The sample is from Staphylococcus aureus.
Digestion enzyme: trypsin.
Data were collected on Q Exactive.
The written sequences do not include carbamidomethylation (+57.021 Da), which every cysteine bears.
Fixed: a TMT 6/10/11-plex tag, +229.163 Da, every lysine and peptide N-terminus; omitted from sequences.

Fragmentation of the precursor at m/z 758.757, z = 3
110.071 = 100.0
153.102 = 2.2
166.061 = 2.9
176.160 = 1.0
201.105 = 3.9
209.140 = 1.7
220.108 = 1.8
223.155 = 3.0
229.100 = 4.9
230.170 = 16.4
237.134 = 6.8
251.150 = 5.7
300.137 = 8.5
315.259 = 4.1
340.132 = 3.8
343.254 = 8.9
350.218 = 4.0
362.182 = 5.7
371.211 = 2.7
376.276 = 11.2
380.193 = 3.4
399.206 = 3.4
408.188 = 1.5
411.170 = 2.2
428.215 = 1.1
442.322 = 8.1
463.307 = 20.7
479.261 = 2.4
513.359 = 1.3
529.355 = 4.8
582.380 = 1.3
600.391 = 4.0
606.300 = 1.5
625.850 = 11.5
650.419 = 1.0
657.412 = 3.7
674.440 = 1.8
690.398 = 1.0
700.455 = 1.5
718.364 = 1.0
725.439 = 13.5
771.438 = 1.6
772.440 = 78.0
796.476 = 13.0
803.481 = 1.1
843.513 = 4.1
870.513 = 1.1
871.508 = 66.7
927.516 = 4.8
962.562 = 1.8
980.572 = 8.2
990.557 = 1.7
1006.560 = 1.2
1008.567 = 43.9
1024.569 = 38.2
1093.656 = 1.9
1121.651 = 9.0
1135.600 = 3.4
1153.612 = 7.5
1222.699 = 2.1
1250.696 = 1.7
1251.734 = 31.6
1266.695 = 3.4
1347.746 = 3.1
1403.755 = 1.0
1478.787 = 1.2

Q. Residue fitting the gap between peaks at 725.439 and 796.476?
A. The gap is 71.037, which matches alanine (A), residue mass 71.037.

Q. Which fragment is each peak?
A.
376.28	y1 +K
463.31	y2 +S
725.44	y4 +VY
796.48	y5 +A
927.52	y6 +M
1024.57	y7 +P
1153.61	y8 +E
1266.70	y9 +L
1403.76	y10 +H
343.25	b1 +I
442.32	b2 +V
529.36	b3 +S
600.39	b4 +A
657.41	b5 +G
772.44	b6 +D
871.51	b7 +V
1008.57	b8 +H
1121.65	b9 +L
1250.70	b10 +E
625.85	b10++
1347.75	b11 +P
1478.79	b12 +M
223.16	y2-H2O++
1006.56	y7-H2O
1135.60	y8-H2O
582.38	b4-H2O
990.56	b8-H2O
315.26	a1
843.51	a7
980.57	a8
1093.66	a9
1222.70	a10
201.11	internal PM-CO
209.14	internal VH-CO
229.10	internal PM
237.13	internal VH
251.15	internal HL
300.14	internal PMA
350.22	internal VHL
362.18	internal HLE-H2O
380.19	internal HLE
399.21	internal PMAV
479.26	internal VHLE
110.07	imm H
230.17	whole tag

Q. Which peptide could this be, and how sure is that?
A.
1. IVSAGDVHLEPMAVYSK [99%]

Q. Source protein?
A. Lipoprotein (QU38_11155, A0AA40MIQ1), residues 102 to 118 (not unique: other genes encoding it, 2).

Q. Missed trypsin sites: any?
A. None.

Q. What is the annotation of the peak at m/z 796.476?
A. m/z 796.476 is y5: the last 5 residues (AVYSK), charge 1+.